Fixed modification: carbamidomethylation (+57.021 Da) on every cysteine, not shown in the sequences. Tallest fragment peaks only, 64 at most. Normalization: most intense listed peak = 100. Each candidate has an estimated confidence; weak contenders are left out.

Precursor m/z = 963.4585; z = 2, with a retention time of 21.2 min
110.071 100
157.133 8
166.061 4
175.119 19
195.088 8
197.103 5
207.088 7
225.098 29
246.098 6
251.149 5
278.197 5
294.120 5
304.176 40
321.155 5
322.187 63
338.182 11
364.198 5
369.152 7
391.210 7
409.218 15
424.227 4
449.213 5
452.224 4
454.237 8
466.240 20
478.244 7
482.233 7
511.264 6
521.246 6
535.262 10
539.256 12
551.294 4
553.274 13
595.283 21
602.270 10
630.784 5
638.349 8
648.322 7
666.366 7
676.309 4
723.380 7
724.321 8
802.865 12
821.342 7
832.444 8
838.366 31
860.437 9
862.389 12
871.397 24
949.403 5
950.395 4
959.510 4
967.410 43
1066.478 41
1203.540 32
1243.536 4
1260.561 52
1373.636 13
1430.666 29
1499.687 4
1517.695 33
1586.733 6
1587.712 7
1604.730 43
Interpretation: AIHSSGLGHVENEEQYR (99%)
Calculated mass: 1924.9028 Da | Precursor mass error: -0.2 ppm | Explained intensity: 89% | Neutral mass: 1924.902 Da | Residues the ladder does not order: A1-I2
Ion assignments: 175.119 is y1, 338.182 is y2, 466.240 is y3, 595.283 is y4, 724.321 is y5, 838.366 is y6, 967.410 is y7, 1066.478 is y8, 1203.540 is y9, 602.270 is y9²⁺, 1260.561 is y10, 630.784 is y10²⁺, 1373.636 is y11, 1430.666 is y12, 1517.695 is y13, 1604.730 is y14, 802.865 is y14²⁺, 871.397 is y15²⁺, 322.187 is b3, 409.218 is b4, 553.274 is b6, 723.380 is b8, 860.437 is b9, 959.510 is b10, 321.155 is y2-NH3, 449.213 is y3-NH3, 821.342 is y6-NH3, 949.403 is y7-H2O, 1243.536 is y10-NH3, 1499.687 is y13-H2O, 1586.733 is y14-H2O, 1587.712 is y14-NH3, 862.389 is y15-H2O²⁺, 304.176 is b3-H2O, 391.210 is b4-H2O, 478.244 is b5-H2O, 535.262 is b6-H2O, 157.133 is a2, 832.444 is a9, 195.088 is int. GH, 197.103 is int. HS-CO, 207.088 is int. HS-H2O, 225.098 is int. HS, 251.149 is int. IH, 369.152 is int. HSSG, 110.071 is immonium H

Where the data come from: Sample details: run type: standard. Fragmentation method: HCD. Origin: chemical peptide synthesis.